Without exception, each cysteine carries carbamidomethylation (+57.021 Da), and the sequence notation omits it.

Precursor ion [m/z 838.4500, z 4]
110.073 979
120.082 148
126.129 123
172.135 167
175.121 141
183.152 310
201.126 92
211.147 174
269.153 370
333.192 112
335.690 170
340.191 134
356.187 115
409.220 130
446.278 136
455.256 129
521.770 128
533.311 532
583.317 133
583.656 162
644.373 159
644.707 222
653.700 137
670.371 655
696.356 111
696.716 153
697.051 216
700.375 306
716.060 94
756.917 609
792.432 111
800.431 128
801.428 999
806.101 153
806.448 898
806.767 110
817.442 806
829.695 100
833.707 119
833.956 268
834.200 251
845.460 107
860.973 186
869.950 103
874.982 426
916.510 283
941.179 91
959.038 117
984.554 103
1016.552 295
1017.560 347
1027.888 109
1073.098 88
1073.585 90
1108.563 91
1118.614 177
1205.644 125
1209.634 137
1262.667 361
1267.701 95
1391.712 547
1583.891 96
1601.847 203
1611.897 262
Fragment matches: 110.073 immonium H, 120.082 immonium F, 175.121 y1, 183.152 internal PL-CO, 201.126 internal TV, 211.147 internal PL, 333.192 y3, 335.690 y6(2+), 340.191 internal PIE, 409.220 y7(2+), 446.278 y4, 533.311 y5, 670.371 y6, 696.356 y13(2+), 697.051 b18(3+), 716.060 b19(3+), 801.428 y15(2+), 817.442 y7, 833.956 precursor-H2O(4+), 834.200 precursor-NH3(4+), 845.460 b23(3+), 916.510 y8, 1017.560 y9, 1027.888 y28(3+), 1073.585 b19(2+), 1118.614 y10, 1205.644 y11, 1209.634 b22-NH3(2+), 1262.667 y12, 1391.712 y13, 1601.847 y15
Possible sequences:
1) (ac)-LNSVQSSERPLFLVHPIEGSTTVFHSLASR - 99%
Elemental formula: C149H236N42O46
Monoisotopic mass: 3349.7419 Da
Mass error: +8.6 ppm
Share of listed intensity explained: 58%
Source protein: Fatty acid synthase (FASN, P49327)
Neutral mass: 3349.771 Da

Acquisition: Material from Homo sapiens was analysed. Protein cleavage by trypsin. How were the ions fragmented? By HCD.